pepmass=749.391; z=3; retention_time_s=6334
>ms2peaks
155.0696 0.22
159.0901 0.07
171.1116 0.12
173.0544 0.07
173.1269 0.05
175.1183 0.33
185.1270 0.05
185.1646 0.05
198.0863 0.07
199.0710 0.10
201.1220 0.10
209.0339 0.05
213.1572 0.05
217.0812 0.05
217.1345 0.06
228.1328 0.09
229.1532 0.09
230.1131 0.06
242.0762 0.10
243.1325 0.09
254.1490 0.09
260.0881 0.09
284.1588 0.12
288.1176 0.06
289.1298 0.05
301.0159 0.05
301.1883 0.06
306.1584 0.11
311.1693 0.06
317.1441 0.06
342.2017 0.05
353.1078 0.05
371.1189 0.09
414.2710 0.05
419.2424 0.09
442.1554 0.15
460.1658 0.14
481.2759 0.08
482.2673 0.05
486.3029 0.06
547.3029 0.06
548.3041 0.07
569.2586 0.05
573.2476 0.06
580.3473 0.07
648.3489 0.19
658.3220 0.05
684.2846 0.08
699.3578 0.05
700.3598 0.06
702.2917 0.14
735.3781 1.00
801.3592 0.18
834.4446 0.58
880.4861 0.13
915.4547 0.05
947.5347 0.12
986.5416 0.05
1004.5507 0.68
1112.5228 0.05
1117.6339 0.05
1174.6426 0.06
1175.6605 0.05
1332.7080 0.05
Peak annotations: y1 at 175.1183, y2 at 306.1584, y3 at 419.2424, y4 at 547.3029, y5 at 648.3489, y6 at 735.3781, y7 at 834.4446, y8 at 947.5347, y9 at 1004.5507, y10 at 1117.6339, y11 at 1174.6426, y13 at 1332.7080, b2 at 173.0544, b3 at 260.0881, b5 at 460.1658, b6 at 573.2476, b7 at 702.2917, b8 at 801.3592, y2-NH3 at 289.1298, y9-H2O at 986.5416, b3-H2O at 242.0762, b4-H2O at 371.1189, b5-H2O at 442.1554, b7-H2O at 684.2846, int. LG at 171.1116, int. AL at 185.1270, int. VL-CO at 185.1646, int. SE-H2O at 199.0710, int. VL at 213.1572, int. SE at 217.0812, int. GIG at 228.1328, int. TQ at 230.1131, int. LE at 243.1325, int. SEA at 288.1176, int. STQ at 317.1441, int. LEV at 342.2017
Call: DGSEALEVLGTGIGLVSTQIMR
Confidence: 0.99
PTMs: none; Calculated mass: 2245.1624 Da; Matched intensity: 73%; Cleavages seen: 18 of 21; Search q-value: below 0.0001; Protein's organism: Nitrospira moscoviensis; Measured neutral mass: 2245.151 Da

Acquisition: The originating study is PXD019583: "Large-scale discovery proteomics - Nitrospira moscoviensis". Biological source: Nitrospira moscoviensis. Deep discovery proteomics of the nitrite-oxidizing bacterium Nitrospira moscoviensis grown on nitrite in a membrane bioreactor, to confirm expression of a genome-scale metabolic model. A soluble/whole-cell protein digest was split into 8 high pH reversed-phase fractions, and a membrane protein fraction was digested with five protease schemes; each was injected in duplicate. Protease: trypsin. Mass spectrometer: Q Exactive.